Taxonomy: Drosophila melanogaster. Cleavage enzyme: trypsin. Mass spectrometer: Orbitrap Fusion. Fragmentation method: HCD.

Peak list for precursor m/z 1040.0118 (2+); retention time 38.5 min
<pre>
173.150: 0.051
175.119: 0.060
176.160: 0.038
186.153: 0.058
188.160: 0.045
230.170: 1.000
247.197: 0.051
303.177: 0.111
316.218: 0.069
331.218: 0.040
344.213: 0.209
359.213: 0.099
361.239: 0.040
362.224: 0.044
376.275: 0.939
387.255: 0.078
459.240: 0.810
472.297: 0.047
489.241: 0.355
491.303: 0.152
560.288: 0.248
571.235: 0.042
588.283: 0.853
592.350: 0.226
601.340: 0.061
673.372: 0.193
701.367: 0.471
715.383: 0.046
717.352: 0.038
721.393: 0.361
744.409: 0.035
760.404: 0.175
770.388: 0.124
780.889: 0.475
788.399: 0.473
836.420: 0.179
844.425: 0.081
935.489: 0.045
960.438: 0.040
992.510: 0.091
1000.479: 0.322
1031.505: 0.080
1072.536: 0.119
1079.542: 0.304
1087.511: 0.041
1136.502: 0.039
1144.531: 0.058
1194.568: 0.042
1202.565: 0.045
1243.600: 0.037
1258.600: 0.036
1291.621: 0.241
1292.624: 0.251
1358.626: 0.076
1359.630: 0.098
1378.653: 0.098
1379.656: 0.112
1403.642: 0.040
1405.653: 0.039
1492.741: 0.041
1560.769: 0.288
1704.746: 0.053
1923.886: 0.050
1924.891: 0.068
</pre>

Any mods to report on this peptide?
Yes, it has a TMT 6/10/11-plex tag on the N-terminus and a TMT 6/10/11-plex tag on K15.

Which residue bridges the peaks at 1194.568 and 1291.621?
Delta = 97.053; match: proline (P) (residue mass 97.053).

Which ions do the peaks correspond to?
376.275 = y1 +K(+229.16), 491.303 = y2 +D, 592.350 = y3 +T, 721.393 = y4 +E, 836.420 = y5 +D, 935.489 = y6 +V, 992.510 = y7 +G, 1079.542 = y8 +S, 1194.568 = y9 +D, 1291.621 = y10 +P, 1378.653 = y11 +S, 344.213 = b1 +(+229.16)-N, 459.240 = b2 +D, 588.283 = b3 +E, 701.367 = b4 +L, 788.399 = b5 +S, 1000.479 = b7 +PD, 1087.511 = b8 +S, 1144.531 = b9 +G, 1243.600 = b10 +V, 1358.626 = b11 +D, 770.388 = b5-H2O, 316.218 = a1, 560.288 = a3, 673.372 = a4, 760.404 = a5, 1031.505 = parent-NH3 2+, 571.235 = int. PDSGVD, 230.170 = cleaved tag, 1292.624 = y10 13C, 1359.630 = b11 13C, 1379.656 = y11 13C

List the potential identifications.
(+229.16)-NDELSPDSGVDETDK(+229.16)
Est. probability: 0.99

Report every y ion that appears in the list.
y1, y2, y3, y4, y5, y6, y7, y8, y9, y10 and y11.

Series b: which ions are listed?
b1, b2, b3, b4, b5, b7, b8, b9, b10 and b11.

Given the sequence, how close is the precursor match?
The theoretical value, m/z 1040.0101, yields a relative error of +1.6 ppm.